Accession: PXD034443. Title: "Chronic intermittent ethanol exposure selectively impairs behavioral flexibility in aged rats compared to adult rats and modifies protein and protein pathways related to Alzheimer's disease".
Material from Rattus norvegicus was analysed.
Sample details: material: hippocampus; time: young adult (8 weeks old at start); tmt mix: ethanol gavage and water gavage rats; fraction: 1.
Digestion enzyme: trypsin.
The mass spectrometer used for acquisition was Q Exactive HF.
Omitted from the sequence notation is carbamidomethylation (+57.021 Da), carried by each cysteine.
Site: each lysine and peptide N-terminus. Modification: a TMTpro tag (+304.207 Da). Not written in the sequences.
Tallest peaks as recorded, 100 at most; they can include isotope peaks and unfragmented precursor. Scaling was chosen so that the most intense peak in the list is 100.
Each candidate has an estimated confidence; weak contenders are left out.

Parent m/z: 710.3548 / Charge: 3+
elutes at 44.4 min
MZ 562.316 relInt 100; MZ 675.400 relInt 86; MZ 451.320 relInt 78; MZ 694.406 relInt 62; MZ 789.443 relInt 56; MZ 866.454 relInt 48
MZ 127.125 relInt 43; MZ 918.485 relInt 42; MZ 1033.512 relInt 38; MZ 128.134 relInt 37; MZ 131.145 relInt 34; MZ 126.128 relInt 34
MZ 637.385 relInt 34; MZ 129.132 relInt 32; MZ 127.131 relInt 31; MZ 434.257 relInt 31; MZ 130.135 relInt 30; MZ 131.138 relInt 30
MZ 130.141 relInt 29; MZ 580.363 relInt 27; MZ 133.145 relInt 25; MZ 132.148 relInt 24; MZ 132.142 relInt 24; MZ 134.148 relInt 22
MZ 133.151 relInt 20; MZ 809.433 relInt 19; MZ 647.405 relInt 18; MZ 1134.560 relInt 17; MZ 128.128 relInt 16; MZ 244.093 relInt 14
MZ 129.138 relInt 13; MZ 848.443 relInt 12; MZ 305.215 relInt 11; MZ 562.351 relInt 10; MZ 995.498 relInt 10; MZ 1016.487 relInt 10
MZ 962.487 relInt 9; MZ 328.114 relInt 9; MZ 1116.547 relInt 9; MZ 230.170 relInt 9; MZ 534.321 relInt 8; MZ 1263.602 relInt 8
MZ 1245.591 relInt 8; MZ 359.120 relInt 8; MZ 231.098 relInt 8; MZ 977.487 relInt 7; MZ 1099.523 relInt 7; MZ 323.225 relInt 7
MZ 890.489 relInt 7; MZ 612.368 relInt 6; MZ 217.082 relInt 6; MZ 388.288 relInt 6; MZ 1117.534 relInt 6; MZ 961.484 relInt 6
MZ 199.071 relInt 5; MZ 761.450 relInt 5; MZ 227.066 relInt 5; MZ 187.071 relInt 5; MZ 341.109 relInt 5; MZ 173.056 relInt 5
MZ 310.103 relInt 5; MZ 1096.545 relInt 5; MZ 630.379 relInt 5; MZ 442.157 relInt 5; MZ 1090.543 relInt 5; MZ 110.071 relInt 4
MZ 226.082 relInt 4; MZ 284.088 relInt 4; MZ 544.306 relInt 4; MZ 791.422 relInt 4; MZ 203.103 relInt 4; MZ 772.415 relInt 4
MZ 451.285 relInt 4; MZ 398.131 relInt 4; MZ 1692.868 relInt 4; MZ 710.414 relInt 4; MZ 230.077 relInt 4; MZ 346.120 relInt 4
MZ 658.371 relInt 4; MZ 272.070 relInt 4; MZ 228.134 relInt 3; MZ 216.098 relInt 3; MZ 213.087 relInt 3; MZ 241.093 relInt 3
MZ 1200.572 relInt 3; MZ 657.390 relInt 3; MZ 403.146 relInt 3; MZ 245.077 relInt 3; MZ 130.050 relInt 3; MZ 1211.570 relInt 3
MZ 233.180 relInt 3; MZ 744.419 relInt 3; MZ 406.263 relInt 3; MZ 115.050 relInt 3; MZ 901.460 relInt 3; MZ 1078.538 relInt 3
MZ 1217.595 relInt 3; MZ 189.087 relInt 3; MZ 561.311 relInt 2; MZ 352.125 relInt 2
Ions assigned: 451.320 = y1; 580.363 = y2; 637.385 = y3; 694.406 = y4; 809.433 = y5; 866.454 = y6; 995.498 = y7; 1096.545 = y8; 1211.570 = y9; 434.257 = b1; 562.316 = b2; 675.400 = b3; 789.443 = b4; 918.485 = b5; 1033.512 = b6; 1134.560 = b7; 1263.602 = b8; 562.351 = y2-H2O; 791.422 = y5-H2O; 848.443 = y6-H2O; 977.487 = y7-H2O; 1078.538 = y8-H2O; 544.306 = b2-H2O; 657.390 = b3-H2O; 658.371 = b3-NH3; 772.415 = b4-NH3; 901.460 = b5-NH3; 1016.487 = b6-NH3; 1116.547 = b7-H2O; 1117.534 = b7-NH3; 1245.591 = b8-H2O; 406.263 = a1; 534.321 = a2; 647.405 = a3; 761.450 = a4; 890.489 = a5; 115.050 = int GG; 173.056 = int GD; 187.071 = int EG; 189.087 = int DT-CO; 199.071 = int DT-H2O; 203.103 = int TE-CO; 213.087 = int TE-H2O; 216.098 = int NE-CO; 217.082 = int DT; 226.082 = int NE-H2O; 227.066 = int ED-H2O; 228.134 = int IN; 230.077 = int GDG; 231.098 = int TE; 244.093 = int NE; 245.077 = int ED; 341.109 = int NED-H2O; 359.120 = int NED; 403.146 = int DTEG; 305.215 = whole tag; 126.128 = tag reporter; 127.125 = tag reporter; 127.131 = tag reporter; 128.128 = tag reporter; 128.134 = tag reporter; 129.132 = tag reporter; 129.138 = tag reporter; 130.135 = tag reporter; 130.141 = tag reporter; 131.138 = tag reporter; 131.145 = tag reporter; 132.142 = tag reporter; 132.148 = tag reporter; 133.145 = tag reporter; 133.151 = tag reporter; 134.148 = tag reporter
Possible peptides: {"EQINEDTEGDGGEK": "99%"}
Modifications: only the fixed ones
Elemental formula: C75[13C]14H143N19[15N]4O36
Error: +0.4 ppm
Matched intensity: 91%
Bonds covered: 13 of 13